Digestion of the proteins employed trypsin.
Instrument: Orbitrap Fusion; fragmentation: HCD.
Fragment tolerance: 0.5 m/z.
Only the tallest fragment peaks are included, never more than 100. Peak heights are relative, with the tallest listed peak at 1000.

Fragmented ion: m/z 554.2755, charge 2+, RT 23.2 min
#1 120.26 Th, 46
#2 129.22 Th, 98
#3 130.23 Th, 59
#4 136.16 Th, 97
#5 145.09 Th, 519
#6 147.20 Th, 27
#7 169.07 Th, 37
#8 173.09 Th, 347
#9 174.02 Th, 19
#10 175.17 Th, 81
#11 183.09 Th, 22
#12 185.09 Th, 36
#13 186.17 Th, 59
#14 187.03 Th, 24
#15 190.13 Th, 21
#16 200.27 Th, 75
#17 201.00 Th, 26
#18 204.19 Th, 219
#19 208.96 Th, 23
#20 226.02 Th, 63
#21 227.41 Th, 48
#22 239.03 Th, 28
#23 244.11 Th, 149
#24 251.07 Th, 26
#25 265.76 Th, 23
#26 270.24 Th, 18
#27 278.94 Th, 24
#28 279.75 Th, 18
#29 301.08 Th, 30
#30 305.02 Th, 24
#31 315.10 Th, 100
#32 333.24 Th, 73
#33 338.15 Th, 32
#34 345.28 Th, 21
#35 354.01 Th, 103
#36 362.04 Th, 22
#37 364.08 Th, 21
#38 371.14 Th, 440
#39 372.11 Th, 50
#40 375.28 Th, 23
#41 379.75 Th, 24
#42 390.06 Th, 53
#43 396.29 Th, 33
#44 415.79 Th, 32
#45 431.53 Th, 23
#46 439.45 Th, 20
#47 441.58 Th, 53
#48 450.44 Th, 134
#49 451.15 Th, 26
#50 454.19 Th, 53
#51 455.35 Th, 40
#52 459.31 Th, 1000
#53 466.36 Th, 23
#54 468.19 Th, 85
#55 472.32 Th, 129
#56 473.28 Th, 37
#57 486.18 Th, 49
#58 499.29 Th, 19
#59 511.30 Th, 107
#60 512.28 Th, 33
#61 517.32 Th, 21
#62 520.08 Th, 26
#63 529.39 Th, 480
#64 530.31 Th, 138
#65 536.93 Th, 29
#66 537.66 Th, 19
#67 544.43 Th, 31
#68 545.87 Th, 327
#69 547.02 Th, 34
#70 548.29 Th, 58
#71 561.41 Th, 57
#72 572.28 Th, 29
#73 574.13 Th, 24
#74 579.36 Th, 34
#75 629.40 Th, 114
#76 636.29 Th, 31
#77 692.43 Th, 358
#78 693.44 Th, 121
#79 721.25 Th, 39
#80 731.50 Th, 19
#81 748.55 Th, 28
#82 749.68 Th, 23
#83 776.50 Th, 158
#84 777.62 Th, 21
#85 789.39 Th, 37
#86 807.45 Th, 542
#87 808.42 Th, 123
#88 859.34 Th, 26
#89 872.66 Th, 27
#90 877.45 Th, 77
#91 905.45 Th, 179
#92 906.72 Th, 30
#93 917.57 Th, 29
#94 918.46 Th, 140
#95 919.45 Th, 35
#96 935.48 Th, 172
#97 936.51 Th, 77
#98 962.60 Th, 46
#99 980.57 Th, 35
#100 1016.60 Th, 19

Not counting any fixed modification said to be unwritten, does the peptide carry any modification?
Modifications to report: none.

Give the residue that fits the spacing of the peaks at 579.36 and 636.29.
Here the gap is 56.93, a match for glycine (G) with its residue mass of 57.02.

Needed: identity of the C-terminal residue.
R, that is, arginine.

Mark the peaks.
y1 +R (175.17), y3 +PV (371.14), y4 +T (472.32), y5 +G (529.39), y6 +Y (692.43), y7 +D (807.45), y8 +Q (935.48), y8²⁺ (468.19), b2 +TA (173.09), b3 +Q (301.08), b5 +DY (579.36), b6 +G (636.29), y5-H2O (511.30), y7-H2O (789.39), y8-H2O (917.57), y8-NH3 (918.46), y8-H2O²⁺ (459.31), a2 (145.09), a9 (905.45), immonium Y (136.16), y3 isotope (372.11), y4 isotope (473.28), y5 isotope (530.31), y6 isotope (693.44), y7 isotope (808.42), y8-NH3 isotope (919.45), y8 isotope (936.51)

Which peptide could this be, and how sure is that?
TAQDYGTPVR - very high

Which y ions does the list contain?
y1, y3, y4, y5, y6, y7 and y8.

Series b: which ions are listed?
b2, b3, b5 and b6.

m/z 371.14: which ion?
The peak at m/z 371.14 is the ion y3, which here means the last 3 residues (PVR), charge 1+.